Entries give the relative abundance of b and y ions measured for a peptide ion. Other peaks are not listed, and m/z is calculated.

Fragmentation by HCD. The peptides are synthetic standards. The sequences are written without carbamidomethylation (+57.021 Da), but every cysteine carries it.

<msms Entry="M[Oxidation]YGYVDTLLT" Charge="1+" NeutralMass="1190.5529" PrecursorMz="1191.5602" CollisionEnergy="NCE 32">
<m_z>233.150 311.106 368.127 531.191 630.259 745.286 846.334</m_z>
<rel>30 1000 880 490 130 90 70</rel>
<assignment>"y_2" "b_2" "b_3" "b_4" "b_5" "b_6" "b_7"</assignment>
</msms>

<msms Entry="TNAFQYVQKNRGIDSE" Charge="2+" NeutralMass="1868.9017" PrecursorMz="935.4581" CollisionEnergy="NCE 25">
<m_z>216.098 287.135 434.203 562.262 654.831 675.849 676.326 704.360 718.860 725.325 760.902 790.369 792.394 818.416 824.394 827.913 861.932 884.934 918.464 952.452 1046.522 1080.547 1145.591 1194.590 1308.654 1436.713 1583.781</m_z>
<rel>110 230 80 70 20 60 70 20 50 80 130 130 150 1000 60 150 90 40 170 40 180 10 130 10 130 70 20</rel>
<assignment>"b_2" "b_3" "b_4" "b_5" "y_11^2" "b_11^2" "y_6" "b_12^2" "y_12^2" "b_6" "b_13^2" "y_7" "y_13^2" "b_14^2" "b_7" "y_14^2" "b_15^2" "y_15^2" "y_8" "b_8" "y_9" "b_9" "y_10" "b_10" "y_11" "y_12" "y_13"</assignment>
</msms>

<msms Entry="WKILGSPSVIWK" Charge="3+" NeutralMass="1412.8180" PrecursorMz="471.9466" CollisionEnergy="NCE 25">
<m_z>147.113 273.176 315.182 333.192 343.205 365.218 391.732 408.734 428.266 435.248 446.276 541.350 545.345 598.371 614.377 632.377 685.403 729.429 816.461 869.488 873.483 968.556 986.567</m_z>
<rel>50 20 40 150 30 1000 20 50 20 20 170 10 140 50 60 310 200 350 10 20 30 20 10</rel>
<assignment>"y_1" "y_4^2" "b_2" "y_2" "b_6^2" "y_6^2" "b_7^2" "y_7^2" "b_3" "b_8^2" "y_3" "b_4" "y_4" "b_5" "y_11^2" "y_5" "b_6" "y_6" "y_7" "b_8" "y_8" "b_9" "y_9"</assignment>
</msms>

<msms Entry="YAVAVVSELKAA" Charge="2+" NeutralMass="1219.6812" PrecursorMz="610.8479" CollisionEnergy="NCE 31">
<m_z>161.092 235.108 289.187 334.176 402.271 405.213 504.282 531.314 618.346 717.414 816.483 887.520 986.588</m_z>
<rel>170 1000 210 660 130 400 210 30 350 390 310 400 180</rel>
<assignment>"y_2" "b_2" "y_3" "b_3" "y_4" "b_4" "b_5" "y_5" "y_6" "y_7" "y_8" "y_9" "y_10"</assignment>
</msms>

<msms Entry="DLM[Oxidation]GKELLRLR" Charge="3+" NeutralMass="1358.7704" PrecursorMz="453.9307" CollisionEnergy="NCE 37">
<m_z>175.119 229.118 288.203 335.740 376.154 400.261 444.304 464.309 492.819 557.388 566.337 670.472 799.515</m_z>
<rel>177 132 59 132 15 162 15 132 1000 15 250 29 29</rel>
<assignment>"y_1" "b_2" "y_2" "y_5^2" "b_3" "y_6^2" "y_3" "y_7^2" "y_8^2" "y_4" "y_9^2" "y_5" "y_6"</assignment>
</msms>